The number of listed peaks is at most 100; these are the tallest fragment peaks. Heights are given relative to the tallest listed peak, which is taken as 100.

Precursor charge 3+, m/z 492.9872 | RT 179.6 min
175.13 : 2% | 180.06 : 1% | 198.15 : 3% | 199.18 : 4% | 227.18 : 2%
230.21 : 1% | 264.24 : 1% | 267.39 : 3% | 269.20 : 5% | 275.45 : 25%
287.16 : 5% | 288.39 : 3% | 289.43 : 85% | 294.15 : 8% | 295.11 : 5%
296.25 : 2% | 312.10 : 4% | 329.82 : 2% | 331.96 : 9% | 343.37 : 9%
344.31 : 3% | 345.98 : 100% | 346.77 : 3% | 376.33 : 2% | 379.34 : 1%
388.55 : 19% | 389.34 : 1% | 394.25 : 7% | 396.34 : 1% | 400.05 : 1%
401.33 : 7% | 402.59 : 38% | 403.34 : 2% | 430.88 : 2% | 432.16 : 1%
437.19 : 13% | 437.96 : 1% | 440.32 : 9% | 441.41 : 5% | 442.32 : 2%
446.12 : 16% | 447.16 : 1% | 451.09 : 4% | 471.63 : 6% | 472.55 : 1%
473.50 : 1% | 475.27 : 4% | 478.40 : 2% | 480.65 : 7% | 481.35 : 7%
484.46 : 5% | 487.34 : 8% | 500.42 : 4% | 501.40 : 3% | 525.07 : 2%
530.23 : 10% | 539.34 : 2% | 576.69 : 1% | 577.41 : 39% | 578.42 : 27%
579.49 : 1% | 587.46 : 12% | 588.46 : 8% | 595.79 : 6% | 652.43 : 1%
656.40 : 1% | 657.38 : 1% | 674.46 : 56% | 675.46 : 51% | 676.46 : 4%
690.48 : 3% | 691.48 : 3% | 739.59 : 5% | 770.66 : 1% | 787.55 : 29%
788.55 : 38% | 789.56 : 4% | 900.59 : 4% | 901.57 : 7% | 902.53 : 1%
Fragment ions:
345.98 → b4++
289.43 → b3++
674.46 → y6
577.41 → b3
402.59 → b5++
787.55 → y7
446.12 → b6++
587.46 → y5
343.37 → b1
440.32 → b2
294.15 → y5++
401.33 → y3
394.25 → y7++
900.59 → y8
500.42 → y4
690.48 → b4
First choice: [TMT6plex]-IPHLISSVLLR - 0.99
Chemical formula: C66[13C]4H122N17[15N]O16
Calculated mass: 1475.9391 Da
Mass error: +0.5 ppm
Explained intensity: 54%
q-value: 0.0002
Measured neutral mass: 1475.940 Da
Residues whose order the peaks leave open: L9-R11

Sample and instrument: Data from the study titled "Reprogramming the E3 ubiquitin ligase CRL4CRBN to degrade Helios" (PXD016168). Sample: Homo sapiens. The digest was prepared with trypsin. Acquisition: CID on Orbitrap Fusion Lumos. Fragments were measured at unit resolution, so match them within 0.5 m/z.